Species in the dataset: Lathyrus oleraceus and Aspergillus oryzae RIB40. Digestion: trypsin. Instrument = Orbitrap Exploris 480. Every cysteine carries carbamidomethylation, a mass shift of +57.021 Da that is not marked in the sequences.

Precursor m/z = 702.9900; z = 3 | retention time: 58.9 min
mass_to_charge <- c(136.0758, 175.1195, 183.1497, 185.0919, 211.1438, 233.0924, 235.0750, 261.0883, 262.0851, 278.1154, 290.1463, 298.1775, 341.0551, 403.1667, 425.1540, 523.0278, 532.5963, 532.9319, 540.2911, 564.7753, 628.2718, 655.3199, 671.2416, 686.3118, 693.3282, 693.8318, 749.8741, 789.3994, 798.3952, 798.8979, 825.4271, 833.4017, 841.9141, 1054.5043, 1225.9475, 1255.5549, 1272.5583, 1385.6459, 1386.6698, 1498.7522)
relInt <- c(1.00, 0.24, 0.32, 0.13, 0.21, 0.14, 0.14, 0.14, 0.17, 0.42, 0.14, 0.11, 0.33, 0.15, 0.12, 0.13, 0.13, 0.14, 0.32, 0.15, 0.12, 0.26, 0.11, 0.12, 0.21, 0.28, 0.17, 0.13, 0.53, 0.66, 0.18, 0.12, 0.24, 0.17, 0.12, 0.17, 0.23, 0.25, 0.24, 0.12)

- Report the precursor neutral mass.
  2105.948 Da, i.e. (m/z − 1.00728) × 3.

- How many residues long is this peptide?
  It contains 17 residues.

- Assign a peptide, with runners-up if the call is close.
  1. YNM[+15.9949]SPIIW[+31.9898]DNGLDHLDR (90%)

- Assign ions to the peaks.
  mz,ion
136.0758,imm(Y)
175.1195,y1
183.1497,int PI-28
185.0919,int SP
211.1438,int PI
235.0750,int M[+15.9949]S
261.0883,b2-17
262.0851,int NM[+15.9949]
278.1154,b2
290.1463,y2
298.1775,int SPI
425.1540,b3
540.2911,y4
628.2718,y10-17^2+
655.3199,y5
693.3282,y11^2+
693.8318,y11^2+ M+1
749.8741,y12^2+
789.3994,y13-18^2+
798.3952,y13^2+
798.8979,y13^2+ M+1
825.4271,y7
833.4017,y14-17^2+
841.9141,y14^2+
1054.5043,y9
1255.5549,y10-17
1272.5583,y10
1385.6459,y11
1498.7522,y12

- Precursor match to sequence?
  A theoretical m/z of 702.9898 puts the error at +0.2 ppm.

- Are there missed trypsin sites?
  No site was missed.